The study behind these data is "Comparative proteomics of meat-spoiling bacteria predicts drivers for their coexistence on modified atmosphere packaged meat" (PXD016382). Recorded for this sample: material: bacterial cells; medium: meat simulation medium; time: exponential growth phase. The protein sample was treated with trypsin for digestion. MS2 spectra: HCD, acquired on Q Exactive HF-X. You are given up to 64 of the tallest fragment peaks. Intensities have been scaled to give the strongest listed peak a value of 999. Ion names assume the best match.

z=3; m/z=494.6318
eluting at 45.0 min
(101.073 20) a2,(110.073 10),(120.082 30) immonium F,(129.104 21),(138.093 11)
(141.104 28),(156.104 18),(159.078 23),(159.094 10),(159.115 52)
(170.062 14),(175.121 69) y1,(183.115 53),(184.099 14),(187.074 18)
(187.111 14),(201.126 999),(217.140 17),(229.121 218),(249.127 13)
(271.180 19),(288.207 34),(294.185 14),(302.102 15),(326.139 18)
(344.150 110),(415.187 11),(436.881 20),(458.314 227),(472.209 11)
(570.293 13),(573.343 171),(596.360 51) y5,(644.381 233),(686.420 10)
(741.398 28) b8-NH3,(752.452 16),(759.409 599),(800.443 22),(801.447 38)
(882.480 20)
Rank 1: GAQALIFGKPIPNR, probability 60%